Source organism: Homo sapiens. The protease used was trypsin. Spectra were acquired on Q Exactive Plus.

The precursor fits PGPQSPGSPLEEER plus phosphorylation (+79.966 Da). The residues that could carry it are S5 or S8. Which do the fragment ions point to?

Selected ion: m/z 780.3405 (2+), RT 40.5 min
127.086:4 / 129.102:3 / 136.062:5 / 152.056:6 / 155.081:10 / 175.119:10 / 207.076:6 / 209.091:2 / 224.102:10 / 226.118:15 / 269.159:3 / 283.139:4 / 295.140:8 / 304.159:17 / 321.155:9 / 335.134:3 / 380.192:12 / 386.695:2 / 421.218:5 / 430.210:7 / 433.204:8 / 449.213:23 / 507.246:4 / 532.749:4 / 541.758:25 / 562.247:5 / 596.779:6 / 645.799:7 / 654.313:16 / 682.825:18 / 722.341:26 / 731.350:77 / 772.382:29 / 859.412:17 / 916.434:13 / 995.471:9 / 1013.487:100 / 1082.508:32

What is seen for y_7 at 859.412, y_8 at 916.434 and y_9 at 1013.487 fits S5 and does not fit S8. Result: site S5, PGPQS[+79.9663]PGSPLEEER.

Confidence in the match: 0.99
Annotation: a_2 = 127.086; b_2 = 155.081; y_1 = 175.119; int PQ = 226.118; int GPQ = 283.139; y_2 = 304.159; b_4 = 380.192; y_7²⁺ = 430.210; y_3 = 433.204; b_5-H3PO4 = 449.213; y_9²⁺ = 507.246; y_10-H3PO4²⁺ = 541.758; y_4 = 562.247; y_12-H3PO4²⁺ = 654.313; y_13-H3PO4²⁺ = 682.825; precursor-H3PO4²⁺ = 731.350; y_6 = 772.382; y_7 = 859.412; y_8 = 916.434; y_9-H2O = 995.471; y_9 = 1013.487; y_10-H3PO4 = 1082.508